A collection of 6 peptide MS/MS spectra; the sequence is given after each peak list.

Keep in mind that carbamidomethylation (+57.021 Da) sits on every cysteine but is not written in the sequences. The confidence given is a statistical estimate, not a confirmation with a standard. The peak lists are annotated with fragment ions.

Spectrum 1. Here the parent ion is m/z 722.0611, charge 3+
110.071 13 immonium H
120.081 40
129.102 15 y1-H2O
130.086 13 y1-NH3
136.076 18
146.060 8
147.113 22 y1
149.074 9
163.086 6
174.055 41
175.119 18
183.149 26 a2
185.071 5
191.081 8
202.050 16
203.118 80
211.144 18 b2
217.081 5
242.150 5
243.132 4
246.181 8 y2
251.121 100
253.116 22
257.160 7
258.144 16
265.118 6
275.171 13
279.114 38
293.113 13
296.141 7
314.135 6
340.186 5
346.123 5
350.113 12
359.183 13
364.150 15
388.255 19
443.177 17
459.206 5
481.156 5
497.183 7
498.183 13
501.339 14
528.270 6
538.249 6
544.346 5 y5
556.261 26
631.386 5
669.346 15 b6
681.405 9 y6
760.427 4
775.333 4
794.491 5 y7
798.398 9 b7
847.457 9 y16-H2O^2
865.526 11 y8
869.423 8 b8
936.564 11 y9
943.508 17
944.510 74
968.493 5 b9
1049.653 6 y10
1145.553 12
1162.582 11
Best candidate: LPIETDEAVM[Oxidation]LAALHAQVVK
Confidence: 0.99
Lower-ranked matches: nothing close
Precursor neutral mass: 2163.161 Da

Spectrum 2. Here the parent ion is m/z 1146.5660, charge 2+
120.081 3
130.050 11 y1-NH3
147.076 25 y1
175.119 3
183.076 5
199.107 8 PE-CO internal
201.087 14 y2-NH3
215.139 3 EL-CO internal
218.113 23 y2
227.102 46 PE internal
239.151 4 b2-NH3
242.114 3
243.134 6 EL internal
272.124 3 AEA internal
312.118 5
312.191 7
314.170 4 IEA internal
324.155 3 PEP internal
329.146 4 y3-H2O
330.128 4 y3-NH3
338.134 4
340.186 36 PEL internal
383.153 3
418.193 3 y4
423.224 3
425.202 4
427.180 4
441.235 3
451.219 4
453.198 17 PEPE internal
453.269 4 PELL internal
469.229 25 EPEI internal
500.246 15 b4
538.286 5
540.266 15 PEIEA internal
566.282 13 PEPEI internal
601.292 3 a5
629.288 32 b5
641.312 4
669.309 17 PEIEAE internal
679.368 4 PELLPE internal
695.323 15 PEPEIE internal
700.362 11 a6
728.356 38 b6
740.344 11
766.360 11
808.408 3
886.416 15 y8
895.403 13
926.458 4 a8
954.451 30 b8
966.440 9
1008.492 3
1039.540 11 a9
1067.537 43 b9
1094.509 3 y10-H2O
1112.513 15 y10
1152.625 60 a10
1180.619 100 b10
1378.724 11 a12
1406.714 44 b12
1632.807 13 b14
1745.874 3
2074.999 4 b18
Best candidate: VREDEVPELLPEPEIEAEAQ
Confidence: 0.99
Lower-ranked matches: nothing close
Precursor neutral mass: 2291.117 Da

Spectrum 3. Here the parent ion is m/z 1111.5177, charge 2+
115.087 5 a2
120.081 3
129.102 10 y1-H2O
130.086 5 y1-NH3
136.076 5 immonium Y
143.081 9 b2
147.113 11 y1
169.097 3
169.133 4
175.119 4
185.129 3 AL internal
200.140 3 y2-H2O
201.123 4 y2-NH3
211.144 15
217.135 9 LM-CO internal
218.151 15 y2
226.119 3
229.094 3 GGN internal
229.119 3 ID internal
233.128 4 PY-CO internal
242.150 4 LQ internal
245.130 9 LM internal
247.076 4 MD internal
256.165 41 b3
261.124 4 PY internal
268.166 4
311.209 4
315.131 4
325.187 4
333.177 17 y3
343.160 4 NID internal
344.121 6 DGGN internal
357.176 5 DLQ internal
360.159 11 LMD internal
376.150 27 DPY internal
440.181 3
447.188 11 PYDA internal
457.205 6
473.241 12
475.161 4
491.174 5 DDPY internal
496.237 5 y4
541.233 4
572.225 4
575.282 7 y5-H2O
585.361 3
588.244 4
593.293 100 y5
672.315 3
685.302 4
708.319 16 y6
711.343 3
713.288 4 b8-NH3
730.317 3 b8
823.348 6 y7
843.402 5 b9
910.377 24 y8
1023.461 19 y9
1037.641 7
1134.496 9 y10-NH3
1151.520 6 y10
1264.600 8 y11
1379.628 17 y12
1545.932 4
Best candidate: AALMDGGNIDLQLSDDPYDAK
Confidence: 0.99
Lower-ranked matches: nothing close
Precursor neutral mass: 2221.021 Da

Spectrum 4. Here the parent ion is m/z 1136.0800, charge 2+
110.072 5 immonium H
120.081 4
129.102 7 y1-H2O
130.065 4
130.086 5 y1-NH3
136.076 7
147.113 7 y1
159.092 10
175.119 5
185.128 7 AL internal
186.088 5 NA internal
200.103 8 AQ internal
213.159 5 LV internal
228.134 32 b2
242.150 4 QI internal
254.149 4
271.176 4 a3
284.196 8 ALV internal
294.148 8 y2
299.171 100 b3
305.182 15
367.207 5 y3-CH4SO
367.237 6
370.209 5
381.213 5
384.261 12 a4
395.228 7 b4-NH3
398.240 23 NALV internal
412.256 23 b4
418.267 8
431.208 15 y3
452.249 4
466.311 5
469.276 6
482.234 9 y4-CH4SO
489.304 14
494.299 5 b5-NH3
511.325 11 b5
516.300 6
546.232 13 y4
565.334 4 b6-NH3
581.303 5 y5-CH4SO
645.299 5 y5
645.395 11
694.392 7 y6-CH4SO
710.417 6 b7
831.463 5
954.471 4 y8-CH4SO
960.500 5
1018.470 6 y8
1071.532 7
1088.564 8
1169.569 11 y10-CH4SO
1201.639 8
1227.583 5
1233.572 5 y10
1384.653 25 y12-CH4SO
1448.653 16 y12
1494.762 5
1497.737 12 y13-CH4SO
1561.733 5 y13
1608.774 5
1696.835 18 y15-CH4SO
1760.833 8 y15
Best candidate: LNALVAQISQSQMELVDHM[Oxidation]K
Confidence: 0.99
Lower-ranked matches: nothing close
Precursor neutral mass: 2270.145 Da

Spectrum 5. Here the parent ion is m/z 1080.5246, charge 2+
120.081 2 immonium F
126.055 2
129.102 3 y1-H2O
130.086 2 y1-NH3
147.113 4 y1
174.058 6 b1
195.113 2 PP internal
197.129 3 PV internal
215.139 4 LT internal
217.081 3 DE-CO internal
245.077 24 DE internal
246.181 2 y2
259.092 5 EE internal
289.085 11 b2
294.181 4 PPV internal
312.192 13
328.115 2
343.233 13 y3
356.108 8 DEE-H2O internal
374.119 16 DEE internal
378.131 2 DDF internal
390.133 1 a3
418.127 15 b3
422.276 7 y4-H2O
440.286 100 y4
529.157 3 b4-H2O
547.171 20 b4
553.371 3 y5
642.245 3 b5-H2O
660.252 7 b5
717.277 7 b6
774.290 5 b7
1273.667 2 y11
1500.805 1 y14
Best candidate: [Acetyl]-MDEELGGLTEDDFLLPPVK
Confidence: 0.99
Lower-ranked matches: nothing close
Precursor neutral mass: 2159.035 Da

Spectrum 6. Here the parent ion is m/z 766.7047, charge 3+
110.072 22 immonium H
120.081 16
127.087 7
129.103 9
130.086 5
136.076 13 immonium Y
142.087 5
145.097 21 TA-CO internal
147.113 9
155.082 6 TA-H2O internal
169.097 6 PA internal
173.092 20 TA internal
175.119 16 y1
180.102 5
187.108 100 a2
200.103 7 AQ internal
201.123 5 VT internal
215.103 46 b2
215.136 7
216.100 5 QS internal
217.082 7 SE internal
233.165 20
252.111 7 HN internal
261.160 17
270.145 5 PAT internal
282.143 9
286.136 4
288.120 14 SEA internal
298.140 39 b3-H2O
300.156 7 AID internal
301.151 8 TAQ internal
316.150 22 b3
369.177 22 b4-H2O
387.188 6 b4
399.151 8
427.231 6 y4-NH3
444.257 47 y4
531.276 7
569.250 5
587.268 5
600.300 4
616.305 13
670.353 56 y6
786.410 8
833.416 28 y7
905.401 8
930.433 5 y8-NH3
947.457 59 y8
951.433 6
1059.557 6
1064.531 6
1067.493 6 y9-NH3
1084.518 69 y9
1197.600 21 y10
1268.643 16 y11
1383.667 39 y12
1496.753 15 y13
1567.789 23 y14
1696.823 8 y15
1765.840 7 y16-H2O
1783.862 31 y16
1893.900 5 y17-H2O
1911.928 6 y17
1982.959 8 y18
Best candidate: DVTAQSEAIDALHNYPEPATR
Confidence: 0.99
Lower-ranked matches: nothing close
Precursor neutral mass: 2297.092 Da

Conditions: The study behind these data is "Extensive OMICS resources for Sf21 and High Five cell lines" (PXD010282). Species listed for the study: Spodoptera frugiperda and Trichoplusia ni. Peptides were generated by digestion with trypsin. Note that fragments of known charge are reported as if singly charged.